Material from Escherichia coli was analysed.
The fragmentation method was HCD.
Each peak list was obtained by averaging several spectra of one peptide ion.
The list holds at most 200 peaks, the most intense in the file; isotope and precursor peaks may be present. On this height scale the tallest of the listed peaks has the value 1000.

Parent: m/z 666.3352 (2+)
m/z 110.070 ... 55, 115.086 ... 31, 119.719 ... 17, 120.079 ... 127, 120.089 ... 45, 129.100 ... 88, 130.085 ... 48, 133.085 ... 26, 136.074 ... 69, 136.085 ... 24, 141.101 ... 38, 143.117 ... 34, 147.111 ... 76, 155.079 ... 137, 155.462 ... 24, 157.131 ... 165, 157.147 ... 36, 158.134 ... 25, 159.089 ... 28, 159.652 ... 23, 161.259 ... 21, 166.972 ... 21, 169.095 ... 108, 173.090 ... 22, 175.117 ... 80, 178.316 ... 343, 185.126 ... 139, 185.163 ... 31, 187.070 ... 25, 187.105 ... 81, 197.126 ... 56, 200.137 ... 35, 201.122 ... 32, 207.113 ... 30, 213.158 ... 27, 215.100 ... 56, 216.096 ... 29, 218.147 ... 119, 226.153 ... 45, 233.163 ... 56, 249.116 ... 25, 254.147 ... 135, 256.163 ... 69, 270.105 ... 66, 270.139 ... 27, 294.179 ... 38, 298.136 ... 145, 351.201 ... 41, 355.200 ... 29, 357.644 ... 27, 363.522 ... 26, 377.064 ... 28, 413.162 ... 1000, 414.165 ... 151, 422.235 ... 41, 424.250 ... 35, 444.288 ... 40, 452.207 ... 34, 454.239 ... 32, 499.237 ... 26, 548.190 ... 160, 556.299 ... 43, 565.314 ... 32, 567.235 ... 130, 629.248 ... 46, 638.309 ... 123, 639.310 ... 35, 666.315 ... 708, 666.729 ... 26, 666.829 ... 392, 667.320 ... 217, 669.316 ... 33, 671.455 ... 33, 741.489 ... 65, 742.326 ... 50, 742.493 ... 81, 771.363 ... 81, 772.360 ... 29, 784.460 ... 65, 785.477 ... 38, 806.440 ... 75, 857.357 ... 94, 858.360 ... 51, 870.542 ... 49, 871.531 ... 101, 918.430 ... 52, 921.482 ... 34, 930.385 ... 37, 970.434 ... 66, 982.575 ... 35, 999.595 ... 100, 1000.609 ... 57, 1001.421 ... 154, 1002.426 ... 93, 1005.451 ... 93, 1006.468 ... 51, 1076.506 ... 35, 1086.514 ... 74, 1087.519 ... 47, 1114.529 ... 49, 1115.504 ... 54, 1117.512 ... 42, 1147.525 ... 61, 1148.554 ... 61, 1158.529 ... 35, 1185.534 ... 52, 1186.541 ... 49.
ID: AIAASFGSFADFK
Certainty: 0.99
Lower-ranked matches: n/a
Modifications: none
Theoretical neutral mass: 1330.6558 Da
Explained intensity: 15%
Bond coverage: 7 of 12
Organism: Escherichia coli
Order not fixed by the main ion series: A1-I2, G7-D11
Fragment assignments:
120.079: imm F
129.100: y1-H2O
130.085: y1-NH3
147.111: y1
157.131: a2
158.134: a2 13C
185.126: b2
256.163: b3
294.179: y2
771.363: y7
772.360: y7 13C
918.430: y8
1005.451: y9
1006.468: y9 13C
1076.506: y10
1147.525: y11
1185.534: b12
1186.541: b12 13C